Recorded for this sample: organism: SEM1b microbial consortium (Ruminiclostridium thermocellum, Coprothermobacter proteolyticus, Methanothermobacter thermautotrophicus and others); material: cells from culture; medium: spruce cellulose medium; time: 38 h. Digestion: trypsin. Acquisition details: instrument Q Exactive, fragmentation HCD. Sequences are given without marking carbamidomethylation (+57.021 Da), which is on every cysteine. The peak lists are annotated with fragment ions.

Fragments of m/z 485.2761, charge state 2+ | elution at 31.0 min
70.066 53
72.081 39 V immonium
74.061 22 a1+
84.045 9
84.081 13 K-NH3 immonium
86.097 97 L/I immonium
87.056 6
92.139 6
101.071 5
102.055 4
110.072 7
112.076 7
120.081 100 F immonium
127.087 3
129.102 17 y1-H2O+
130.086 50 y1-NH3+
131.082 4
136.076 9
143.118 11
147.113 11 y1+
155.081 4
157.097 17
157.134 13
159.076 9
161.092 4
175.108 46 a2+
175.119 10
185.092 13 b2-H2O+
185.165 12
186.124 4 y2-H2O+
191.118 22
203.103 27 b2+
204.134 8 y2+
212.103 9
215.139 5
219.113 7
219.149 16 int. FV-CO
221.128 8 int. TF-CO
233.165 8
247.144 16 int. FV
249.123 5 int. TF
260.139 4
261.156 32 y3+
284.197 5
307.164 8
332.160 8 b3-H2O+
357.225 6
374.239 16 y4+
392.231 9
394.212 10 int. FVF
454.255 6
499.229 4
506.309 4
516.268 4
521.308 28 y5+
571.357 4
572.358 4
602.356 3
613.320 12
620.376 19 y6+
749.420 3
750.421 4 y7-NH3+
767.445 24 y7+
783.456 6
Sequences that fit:
1. TTFVFIGGK (0.99)
Mods: none; Matched intensity: 66%; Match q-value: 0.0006; Stretches of unproven order: none